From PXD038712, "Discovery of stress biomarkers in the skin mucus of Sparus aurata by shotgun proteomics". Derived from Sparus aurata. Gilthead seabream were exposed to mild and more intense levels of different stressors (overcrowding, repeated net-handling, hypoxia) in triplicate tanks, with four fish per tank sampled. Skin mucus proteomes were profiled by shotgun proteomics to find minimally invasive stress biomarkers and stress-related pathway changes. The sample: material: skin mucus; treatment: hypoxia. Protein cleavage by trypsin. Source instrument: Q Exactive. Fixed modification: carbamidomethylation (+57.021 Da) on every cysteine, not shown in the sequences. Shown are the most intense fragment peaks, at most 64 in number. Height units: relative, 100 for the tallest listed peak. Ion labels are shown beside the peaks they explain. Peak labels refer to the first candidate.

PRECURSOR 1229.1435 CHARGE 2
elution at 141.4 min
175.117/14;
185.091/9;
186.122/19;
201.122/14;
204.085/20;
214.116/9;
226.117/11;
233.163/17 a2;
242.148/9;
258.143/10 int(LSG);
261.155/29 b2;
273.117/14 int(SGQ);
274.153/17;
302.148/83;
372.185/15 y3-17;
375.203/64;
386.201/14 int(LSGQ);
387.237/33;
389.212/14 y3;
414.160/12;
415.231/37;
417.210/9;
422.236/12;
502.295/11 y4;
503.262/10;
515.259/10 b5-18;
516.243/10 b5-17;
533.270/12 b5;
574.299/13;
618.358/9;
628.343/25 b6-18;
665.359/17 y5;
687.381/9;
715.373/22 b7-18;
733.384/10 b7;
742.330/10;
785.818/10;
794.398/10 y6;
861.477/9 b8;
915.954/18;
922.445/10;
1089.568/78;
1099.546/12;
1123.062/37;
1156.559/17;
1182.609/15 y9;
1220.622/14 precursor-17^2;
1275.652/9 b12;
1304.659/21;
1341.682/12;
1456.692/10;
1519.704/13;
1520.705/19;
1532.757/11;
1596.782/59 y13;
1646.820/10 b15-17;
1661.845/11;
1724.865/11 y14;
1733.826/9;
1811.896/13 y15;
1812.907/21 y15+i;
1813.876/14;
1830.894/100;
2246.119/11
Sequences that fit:
1. FLSGQLSKPTTDFLQEYLQNK | 90%
Mods: none | Formula: C112H173N27O35 | Monoisotopic mass: 2456.2587 Da | Error: +5.6 ppm | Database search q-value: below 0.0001 | Taxon: Sparus aurata | Neutral mass: 2456.272 Da